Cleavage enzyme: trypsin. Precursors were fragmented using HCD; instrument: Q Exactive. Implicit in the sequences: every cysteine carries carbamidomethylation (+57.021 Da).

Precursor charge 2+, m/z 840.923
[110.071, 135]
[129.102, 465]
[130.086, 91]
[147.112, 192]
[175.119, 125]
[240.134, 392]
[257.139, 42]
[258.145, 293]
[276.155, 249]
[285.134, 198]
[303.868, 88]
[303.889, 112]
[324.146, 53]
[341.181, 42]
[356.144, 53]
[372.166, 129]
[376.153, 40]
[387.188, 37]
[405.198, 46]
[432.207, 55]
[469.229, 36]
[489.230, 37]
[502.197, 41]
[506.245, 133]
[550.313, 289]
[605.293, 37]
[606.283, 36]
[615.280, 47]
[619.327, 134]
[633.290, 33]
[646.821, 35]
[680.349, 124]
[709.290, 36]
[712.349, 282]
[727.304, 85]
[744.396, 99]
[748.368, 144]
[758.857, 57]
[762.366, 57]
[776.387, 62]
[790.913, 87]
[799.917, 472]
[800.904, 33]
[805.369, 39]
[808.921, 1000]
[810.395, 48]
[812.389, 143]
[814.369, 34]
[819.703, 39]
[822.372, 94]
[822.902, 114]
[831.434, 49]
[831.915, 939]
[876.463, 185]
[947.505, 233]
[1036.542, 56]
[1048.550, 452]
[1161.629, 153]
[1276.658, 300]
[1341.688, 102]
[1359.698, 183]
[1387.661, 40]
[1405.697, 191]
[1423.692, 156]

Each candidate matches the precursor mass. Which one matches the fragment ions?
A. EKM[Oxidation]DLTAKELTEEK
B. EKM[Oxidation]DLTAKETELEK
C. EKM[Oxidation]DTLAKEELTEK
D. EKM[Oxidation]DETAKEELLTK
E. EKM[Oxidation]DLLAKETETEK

The answer is A. b and y ions that find a matching peak: 18 for A, 16 for B, 14 for C, 7 for D and 12 for E.

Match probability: 99%
Ions assigned: 808.921 (p-CH4SO²⁺), 831.915 (p-H2O²⁺), 129.102 (y_1-H2O), 1048.550 (y_9), 240.134 (b_2-H2O), 1276.658 (b_11), 258.145 (b_2), 712.349 (y_12²⁺), 276.155 (y_2), 947.505 (y_8), 147.112 (y_1), 1405.697 (b_12), 876.463 (y_7), 1359.698 (y_12-CH4SO), 1423.692 (y_12), 1161.629 (y_10), 748.368 (y_6), 619.327 (y_5), 506.245 (y_4), 680.349 (y_12-CH4SO²⁺), 1341.688 (b_12-CH4SO), 744.396 (y_13-CH4SO²⁺), 130.086 (y_1-NH3), 776.387 (y_13²⁺), 758.857 (b_13-H2O²⁺), 615.280 (b_5-H2O), 405.198 (y_3), 341.181 (b_3-CH4SO), 502.197 (b_4-H2O), 376.153 (int(M[Oxidation]DL)), 1387.661 (b_12-H2O), 805.369 (b_7), 387.188 (y_3-H2O), 605.293 (a_5), 633.290 (b_5)